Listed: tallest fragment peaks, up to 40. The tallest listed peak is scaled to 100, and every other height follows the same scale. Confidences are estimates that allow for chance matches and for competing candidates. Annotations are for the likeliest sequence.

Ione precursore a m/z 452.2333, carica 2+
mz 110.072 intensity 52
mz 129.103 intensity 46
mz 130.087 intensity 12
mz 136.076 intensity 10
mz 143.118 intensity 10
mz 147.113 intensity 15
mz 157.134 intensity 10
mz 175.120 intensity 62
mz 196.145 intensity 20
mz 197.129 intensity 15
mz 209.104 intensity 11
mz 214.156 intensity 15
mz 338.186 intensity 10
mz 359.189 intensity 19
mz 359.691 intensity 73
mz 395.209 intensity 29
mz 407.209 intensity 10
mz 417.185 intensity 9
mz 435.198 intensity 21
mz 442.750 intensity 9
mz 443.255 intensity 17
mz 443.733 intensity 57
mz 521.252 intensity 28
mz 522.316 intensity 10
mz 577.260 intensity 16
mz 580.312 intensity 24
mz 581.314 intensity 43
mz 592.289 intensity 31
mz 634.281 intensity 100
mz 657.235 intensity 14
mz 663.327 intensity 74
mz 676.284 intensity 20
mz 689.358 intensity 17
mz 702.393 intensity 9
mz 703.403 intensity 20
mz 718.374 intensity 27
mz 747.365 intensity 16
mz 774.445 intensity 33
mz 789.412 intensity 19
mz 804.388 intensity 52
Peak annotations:
m/z 634.281: y6
m/z 175.120: y1
m/z 804.388: y8
m/z 129.103: a2
m/z 747.365: y7
m/z 577.260: y5
Peptide matches:
1. VGIGSEEGR - 99%
Mods: none; Formula: C36H62N12O15; Error: +7.0 ppm; Matched intensity: 27%; Backbone bonds with an ion: 5 of 8; From protein: histidine kinase (DVU_0737, Q72E42); Location: 388-396; Taxon: Nitratidesulfovibrio vulgaris; Observed mass: 902.452 Da

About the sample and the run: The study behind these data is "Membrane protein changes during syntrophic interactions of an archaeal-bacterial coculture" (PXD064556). Species in the dataset: Nitratidesulfovibrio vulgaris str. Hildenborough and Methanococcus maripaludis S2. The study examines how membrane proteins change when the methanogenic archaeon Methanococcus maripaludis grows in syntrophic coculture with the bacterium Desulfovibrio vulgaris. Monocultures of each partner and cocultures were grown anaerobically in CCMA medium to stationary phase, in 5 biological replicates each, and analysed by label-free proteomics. The sample: material: whole cells; medium: CCMA medium, anaerobic, 37 °C; time: stationary phase. Cleavage enzyme: trypsin. The spectra come from Orbitrap Exploris 480, and fragmentation was by HCD.